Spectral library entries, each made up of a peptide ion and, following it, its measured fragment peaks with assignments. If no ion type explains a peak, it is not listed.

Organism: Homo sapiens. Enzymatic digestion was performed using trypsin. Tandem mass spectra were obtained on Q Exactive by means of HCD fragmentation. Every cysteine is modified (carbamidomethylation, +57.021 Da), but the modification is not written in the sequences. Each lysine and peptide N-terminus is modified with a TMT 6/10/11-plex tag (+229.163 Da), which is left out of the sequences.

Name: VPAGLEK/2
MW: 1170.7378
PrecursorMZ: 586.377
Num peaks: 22
141.102 3 internal PA-CO
169.097 4 internal PA
226.119 5 internal PAG
230.170 100 cleaved tag
301.244 57 a1
329.239 60 b1
339.203 3 internal PAGL
376.276 21 y1
422.261 5 y6^2
426.292 1 b2
468.245 3 internal PAGLE
487.308 1 y2-H2O
497.329 2 b3
505.319 14 y2
554.351 3 b4
618.403 4 y3
667.435 2 b5
675.425 16 y4
746.462 13 y5
796.478 3 b6
825.505 5 y6-H2O
843.515 100 y6
Chance of being right: 99%

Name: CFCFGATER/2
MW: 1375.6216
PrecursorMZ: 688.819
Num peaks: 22
102.055 12 immonium E
120.081 19 immonium F
133.043 12 immonium C(cam)
158.093 18 y1-NH3
175.119 100 y1
230.171 74 cleaved tag
287.135 10 y2-NH3
362.207 18 a1
390.202 32 b1
509.276 10 a2
533.269 10 y5
537.271 16 b2
669.308 14 a3
680.338 11 y6
697.302 40 b3
816.378 11 a4
840.369 24 y7
844.371 19 b4
901.393 47 b5
944.433 10 a6
972.430 29 b6
987.438 21 y8
Chance of being right: 99%

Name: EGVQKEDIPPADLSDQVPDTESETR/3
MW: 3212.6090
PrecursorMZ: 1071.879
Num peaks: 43
175.119 8 y1
195.113 3 internal PP
213.087 4 internal PD
230.170 19 cleaved tag
259.140 4 y2-NH3
276.167 14 y2
284.124 8 internal PAD
359.213 9 b1
381.177 15 internal PPAD
416.235 3 b2
443.177 4 internal PDTE
474.231 3 y4-H2O
487.309 4 a3
492.242 11 y4
494.261 3 internal PPADL
500.814 4 b5^2
515.304 8 b3
565.337 4 b6^2
613.846 3 b7-H2O^2
622.849 100 b7^2
643.363 6 b4
679.391 9 b8^2
714.436 5 internal VQKE
722.333 25 y6
727.918 7 b9^2
730.393 3 internal QKED
837.361 3 y7
869.474 5 b12^2
869.978 7 b12^2 13C
917.391 3 y8-NH3
934.413 27 y8
1033.483 4 y9
1129.667 3 b6
1143.529 3 y10-H2O
1144.517 7 y10-NH3
1161.541 8 y10
1244.691 25 b7
1276.568 3 y11
1329.779 3 a8
1357.776 6 b8
1363.596 3 y12
1364.600 4 y12 13C
1476.682 5 y13
Chance of being right: 99%

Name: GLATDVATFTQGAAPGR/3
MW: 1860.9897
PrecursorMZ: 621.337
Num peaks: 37
120.081 25 immonium F
155.082 4 internal PG
158.092 2 y1-NH3
173.092 3 internal AT
175.119 9 y1
221.129 9 internal TF-CO
230.114 3 internal TQ
230.170 9 cleaved tag
231.113 3 internal TF-H2O
249.124 4 internal TF
287.135 2 internal TQG
287.192 2 b1
312.167 19 y3-NH3
329.194 23 y3
372.281 3 a2
383.204 3 y4-NH3
400.231 12 y4
400.276 8 b2
471.268 8 y5
471.313 12 b3
528.290 40 y6
554.351 3 b4-H2O
572.361 7 b4
639.322 8 y7-NH3
656.349 17 y7
687.389 100 b5
757.396 24 y8
758.463 4 a6
786.458 28 b6
857.494 19 b7
886.455 2 y9-H2O
904.466 8 y9
940.532 18 b8-H2O
958.542 9 b8
987.501 2 y10-H2O
1005.513 6 y10
1076.548 2 y11
Chance of being right: 99%

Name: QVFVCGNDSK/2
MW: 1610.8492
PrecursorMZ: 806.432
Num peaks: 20
120.081 12 immonium F
230.170 100 cleaved tag
330.235 31 a1
358.230 74 b1
376.277 17 y1
429.303 12 a2
457.298 45 b2
463.309 59 y2
576.372 11 a3
578.335 8 y3
604.368 52 b3
675.439 8 a4
703.436 23 b4
749.403 12 y5
892.406 8 y6-NH3
909.433 22 y6
1008.501 15 y7
1149.561 10 b8
1155.571 20 y8
1254.634 12 y9
Chance of being right: 99%